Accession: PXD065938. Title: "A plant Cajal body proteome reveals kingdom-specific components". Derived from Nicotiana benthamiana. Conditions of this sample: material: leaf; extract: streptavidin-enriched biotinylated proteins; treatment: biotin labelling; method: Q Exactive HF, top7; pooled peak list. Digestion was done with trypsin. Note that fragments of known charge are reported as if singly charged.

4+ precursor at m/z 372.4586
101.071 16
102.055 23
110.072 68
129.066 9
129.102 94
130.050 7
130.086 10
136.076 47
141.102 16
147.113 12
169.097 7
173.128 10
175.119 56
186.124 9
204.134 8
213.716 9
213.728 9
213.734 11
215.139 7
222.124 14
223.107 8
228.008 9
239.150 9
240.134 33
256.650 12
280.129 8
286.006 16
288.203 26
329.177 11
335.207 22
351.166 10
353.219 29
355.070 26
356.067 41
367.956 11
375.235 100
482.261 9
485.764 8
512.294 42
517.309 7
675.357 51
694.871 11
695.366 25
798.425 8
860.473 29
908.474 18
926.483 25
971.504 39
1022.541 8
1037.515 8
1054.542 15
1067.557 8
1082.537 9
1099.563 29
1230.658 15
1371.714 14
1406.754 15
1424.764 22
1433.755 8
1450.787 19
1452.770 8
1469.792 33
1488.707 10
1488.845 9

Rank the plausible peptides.
- QKLEQK(cam)YHSIR	fairly high

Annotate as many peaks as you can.
y(1) = 175.119 | y(2) = 288.203 | y(3) = 375.235 | y(4) = 512.294 | y(4)++ = 256.650 | y(5) = 675.357 | y(6) = 860.473 | y(9) = 1230.658 | y(5)-H2O++ = 329.177 | y(7)-NH3 = 971.504 | y(7)-H2O++ = 485.764 | y(8)-H2O = 1099.563 | b(2)-H2O = 239.150 | b(2)-NH3 = 240.134 | b(3)-NH3 = 353.219 | b(4)-NH3 = 482.261 | a(1) = 101.071 | precursor-H2O++++ = 367.956 | imm. E = 102.055 | imm. H = 110.072 | imm. Y = 136.076

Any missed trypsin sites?
1 found, after K2.

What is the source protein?
Small ribosomal subunit protein uS14c (rps14, Q3C1I0, Nicotiana sylvestris), residues 14 to 24.

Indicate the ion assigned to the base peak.
m/z 375.235: y(3), the last 3 residues (SIR), charge 1+.